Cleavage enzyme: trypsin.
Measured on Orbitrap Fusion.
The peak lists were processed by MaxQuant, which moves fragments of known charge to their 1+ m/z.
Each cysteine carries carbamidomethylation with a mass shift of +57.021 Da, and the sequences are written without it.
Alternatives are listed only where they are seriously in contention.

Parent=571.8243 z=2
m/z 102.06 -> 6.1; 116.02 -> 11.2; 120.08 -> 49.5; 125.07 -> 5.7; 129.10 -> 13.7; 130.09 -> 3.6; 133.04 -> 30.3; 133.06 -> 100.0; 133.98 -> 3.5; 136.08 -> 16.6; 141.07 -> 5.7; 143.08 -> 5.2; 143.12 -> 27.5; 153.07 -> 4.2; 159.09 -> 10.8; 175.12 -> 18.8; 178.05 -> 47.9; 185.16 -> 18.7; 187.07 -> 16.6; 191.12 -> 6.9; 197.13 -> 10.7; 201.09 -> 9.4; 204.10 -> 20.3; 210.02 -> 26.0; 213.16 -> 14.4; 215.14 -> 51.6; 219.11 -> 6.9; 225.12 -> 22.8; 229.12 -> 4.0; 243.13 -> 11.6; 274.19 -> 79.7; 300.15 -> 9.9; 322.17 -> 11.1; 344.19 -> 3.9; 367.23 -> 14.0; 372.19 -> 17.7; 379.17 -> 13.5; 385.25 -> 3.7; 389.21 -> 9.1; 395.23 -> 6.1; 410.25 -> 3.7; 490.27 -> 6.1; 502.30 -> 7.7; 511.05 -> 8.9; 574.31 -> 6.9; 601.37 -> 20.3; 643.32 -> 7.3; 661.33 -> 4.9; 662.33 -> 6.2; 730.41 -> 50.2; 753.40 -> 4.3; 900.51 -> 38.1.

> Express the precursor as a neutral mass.
Neutral mass = 2 × (m/z − 1.00728) = 1141.634 Da.

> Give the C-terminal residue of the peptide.
That is arginine (R).

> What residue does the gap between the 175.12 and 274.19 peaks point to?
The gap comes to 99.07. The residue that fits is valine (V), residue mass 99.07.

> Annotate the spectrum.
175.12 (y1), 274.19 (y2), 389.21 (y3), 502.30 (y4), 601.37 (y5), 730.41 (y6), 900.51 (y8), 243.13 (b2), 300.15 (b3), 372.19 (y3-NH3), 225.12 (b2-H2O), 395.23 (b4-H2O), 102.06 (a1), 215.14 (a2)

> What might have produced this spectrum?
ELGIEVIDVR
Certainty: secure, 99%

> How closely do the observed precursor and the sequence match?
By calculation the m/z is 571.8244, which means an error of -0.2 ppm.

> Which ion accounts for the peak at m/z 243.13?
Ion b2 is the peak at m/z 243.13: the first 2 residues (EL), charge 1+.